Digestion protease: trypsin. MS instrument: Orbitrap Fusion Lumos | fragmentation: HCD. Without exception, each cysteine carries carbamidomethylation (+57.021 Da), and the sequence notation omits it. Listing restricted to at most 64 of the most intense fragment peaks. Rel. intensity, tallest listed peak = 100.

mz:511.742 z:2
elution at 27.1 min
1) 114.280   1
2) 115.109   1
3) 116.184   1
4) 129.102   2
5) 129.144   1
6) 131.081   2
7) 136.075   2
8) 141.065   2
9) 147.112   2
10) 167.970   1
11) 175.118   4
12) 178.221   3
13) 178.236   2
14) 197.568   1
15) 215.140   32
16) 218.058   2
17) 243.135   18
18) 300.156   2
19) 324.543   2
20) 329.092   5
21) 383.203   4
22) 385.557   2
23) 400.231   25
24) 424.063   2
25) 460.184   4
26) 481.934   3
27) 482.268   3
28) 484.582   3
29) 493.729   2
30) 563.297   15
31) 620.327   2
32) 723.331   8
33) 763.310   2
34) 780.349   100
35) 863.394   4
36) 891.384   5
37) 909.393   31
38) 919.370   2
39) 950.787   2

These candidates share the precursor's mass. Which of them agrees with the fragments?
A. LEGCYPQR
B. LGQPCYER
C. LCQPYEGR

The peptide is LEGCYPQR (A). Matches among the b and y ions: 9 for A, 2 for B and 2 for C.

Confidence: firm
Peak identities: 175.118 y1, 400.231 y3, 563.297 y4, 723.331 y5, 780.349 y6, 909.393 y7, 243.135 b2, 300.156 b3, 460.184 b4, 383.203 y3-NH3, 891.384 y7-H2O, 215.140 a2, 218.058 internal GC, 136.075 Imm-Y